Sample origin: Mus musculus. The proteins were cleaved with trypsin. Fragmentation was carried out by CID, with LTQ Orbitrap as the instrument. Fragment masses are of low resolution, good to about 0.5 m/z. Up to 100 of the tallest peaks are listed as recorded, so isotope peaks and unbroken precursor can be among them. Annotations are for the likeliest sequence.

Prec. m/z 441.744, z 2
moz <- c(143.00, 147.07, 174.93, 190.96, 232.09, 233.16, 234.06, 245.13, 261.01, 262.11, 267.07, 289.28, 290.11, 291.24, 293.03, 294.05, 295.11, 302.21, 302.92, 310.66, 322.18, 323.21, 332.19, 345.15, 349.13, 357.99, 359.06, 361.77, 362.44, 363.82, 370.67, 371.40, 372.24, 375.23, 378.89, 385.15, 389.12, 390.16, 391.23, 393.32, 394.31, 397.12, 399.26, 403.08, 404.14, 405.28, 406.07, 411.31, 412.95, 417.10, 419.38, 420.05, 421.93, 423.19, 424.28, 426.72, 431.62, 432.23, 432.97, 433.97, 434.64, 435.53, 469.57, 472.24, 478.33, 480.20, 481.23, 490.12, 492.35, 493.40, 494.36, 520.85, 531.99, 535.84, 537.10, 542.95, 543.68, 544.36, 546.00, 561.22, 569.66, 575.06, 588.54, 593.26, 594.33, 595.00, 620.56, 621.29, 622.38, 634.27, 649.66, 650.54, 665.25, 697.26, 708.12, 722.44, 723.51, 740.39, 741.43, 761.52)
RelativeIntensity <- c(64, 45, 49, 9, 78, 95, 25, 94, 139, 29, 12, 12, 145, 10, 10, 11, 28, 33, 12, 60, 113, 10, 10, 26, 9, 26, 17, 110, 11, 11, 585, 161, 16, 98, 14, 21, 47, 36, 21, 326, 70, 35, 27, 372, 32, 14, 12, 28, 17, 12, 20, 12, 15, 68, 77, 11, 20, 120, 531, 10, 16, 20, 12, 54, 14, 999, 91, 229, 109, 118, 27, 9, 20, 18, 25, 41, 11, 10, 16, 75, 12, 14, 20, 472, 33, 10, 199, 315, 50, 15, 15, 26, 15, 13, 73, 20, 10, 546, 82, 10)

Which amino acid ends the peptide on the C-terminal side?
Residue: arginine (R).

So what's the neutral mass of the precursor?
A neutral mass of 881.473 Da follows from (m/z − 1.00728) × 2.

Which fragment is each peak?
322.18 = y2 | 393.32 = y3 | 480.20 = y4 | 593.26 = y5 | 740.39 = y6 | 370.67 = y6^2 | 143.00 = b2 | 290.11 = b3 | 403.08 = b4 | 490.12 = b5 | 561.22 = b6 | 722.44 = y6-H2O | 361.77 = y6-H2O^2 | 385.15 = b4-H2O | 472.24 = b5-H2O | 375.23 = a4 or y3-H2O | 432.97 = precursor-H2O^2 | 394.31 = y3 isotope | 404.14 = b4 isotope | 481.23 = y4 isotope | 594.33 = y5 isotope | 723.51 = y6-H2O isotope | 741.43 = y6 isotope

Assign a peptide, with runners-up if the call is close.
1) AAFLSAFR, confident

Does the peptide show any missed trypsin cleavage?
The peptide contains none.